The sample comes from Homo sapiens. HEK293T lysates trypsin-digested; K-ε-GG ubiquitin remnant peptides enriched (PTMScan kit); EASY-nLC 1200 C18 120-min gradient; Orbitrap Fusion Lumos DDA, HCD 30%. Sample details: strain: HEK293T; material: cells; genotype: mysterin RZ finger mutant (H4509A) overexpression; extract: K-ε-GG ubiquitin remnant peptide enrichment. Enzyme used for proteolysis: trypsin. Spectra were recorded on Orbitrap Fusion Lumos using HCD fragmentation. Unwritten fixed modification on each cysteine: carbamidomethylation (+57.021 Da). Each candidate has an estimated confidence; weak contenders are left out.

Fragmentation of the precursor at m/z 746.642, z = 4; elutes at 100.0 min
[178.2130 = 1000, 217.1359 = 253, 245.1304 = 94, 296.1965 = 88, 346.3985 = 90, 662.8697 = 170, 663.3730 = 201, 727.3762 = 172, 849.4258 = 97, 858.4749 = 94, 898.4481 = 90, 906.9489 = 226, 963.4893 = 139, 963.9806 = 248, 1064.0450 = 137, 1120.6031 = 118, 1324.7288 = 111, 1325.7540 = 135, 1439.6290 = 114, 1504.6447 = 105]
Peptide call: MITSAAGIISLLDEDEPQLK[+114.0429]EFALHK
Match confidence: tentative
Other possibilities: none
Identified fragments: 217.1359 -> a2 | 245.1304 -> b2 | 662.8697 -> y10^2 | 663.3730 -> y10^2 13C | 727.3762 -> b8-18 | 849.4258 -> y13^2 | 858.4749 -> b9 | 906.9489 -> y14^2 | 963.4893 -> y15^2 | 1324.7288 -> y10